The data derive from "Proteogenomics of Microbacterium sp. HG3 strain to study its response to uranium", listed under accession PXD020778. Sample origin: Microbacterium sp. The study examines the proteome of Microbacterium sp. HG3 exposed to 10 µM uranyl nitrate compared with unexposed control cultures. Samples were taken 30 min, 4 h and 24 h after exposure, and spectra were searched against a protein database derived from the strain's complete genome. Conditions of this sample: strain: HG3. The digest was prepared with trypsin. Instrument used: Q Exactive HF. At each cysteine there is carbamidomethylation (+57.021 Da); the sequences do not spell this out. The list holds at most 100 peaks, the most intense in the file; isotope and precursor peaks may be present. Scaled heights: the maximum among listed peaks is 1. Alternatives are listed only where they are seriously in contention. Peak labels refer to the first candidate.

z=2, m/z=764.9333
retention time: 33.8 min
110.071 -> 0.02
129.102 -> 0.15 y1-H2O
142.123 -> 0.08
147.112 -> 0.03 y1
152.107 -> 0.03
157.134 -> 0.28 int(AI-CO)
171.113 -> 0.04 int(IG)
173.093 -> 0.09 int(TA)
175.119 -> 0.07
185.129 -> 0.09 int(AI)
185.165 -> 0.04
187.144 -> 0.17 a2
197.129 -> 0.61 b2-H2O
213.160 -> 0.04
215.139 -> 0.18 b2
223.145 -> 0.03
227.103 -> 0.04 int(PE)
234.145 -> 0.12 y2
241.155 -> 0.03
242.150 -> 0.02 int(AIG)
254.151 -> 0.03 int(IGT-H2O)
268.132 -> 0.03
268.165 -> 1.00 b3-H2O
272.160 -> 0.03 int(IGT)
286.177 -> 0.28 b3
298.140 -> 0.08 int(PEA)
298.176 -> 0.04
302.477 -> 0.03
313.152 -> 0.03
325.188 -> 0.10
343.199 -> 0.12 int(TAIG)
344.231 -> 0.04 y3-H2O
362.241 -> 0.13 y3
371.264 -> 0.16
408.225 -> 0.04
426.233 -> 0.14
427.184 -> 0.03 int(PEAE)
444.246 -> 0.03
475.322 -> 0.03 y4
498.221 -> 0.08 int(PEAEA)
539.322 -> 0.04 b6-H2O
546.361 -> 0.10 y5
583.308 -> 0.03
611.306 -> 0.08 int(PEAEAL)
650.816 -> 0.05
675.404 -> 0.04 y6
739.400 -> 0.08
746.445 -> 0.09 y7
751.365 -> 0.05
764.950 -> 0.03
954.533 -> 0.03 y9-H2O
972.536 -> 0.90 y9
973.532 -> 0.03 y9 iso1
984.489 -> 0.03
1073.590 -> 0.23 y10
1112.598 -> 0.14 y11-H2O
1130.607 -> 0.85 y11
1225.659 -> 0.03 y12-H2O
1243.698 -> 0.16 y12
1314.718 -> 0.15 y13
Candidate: LTAIGTPEAEALKSK (99%)
Modifications: none; Calculated mass: 1527.8508 Da; Precursor error: +0.8 ppm; Measured neutral mass: 1527.852 Da; Order taken from the database: L1-T2, P7-E8